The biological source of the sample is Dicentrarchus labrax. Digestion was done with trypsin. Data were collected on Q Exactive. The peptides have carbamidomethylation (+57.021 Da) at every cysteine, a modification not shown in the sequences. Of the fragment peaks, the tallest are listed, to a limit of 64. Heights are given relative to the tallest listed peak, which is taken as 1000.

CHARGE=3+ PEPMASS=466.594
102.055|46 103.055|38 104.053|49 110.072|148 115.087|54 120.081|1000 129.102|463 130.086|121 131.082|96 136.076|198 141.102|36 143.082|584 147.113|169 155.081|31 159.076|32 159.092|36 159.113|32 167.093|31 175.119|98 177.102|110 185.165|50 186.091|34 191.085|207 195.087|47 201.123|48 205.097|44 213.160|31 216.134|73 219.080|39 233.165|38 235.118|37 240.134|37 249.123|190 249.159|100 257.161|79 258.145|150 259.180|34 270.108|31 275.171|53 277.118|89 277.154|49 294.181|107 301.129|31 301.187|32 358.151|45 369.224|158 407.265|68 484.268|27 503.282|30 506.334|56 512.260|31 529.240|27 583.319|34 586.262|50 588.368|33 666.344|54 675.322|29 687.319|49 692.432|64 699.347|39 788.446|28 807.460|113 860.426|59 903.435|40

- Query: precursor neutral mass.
  1396.760 Da, calculated as (m/z − 1.00728) × 3.

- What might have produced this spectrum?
  FEVSKDSVVLFK (very strong)

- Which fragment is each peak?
  120.081 is imm F | 129.102 is y1-H2O | 249.123 is a2 | 147.113 is y1 | 130.086 is y1-NH3 | 807.460 is y7 | 294.181 is y2 | 277.118 is b2 | 407.265 is y3 | 692.432 is y6 | 506.334 is y4 | 277.154 is y2-NH3 | 102.055 is imm E | 503.282 is y9-NH3^2+

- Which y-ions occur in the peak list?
  y1, y2, y3, y4, y6 and y7.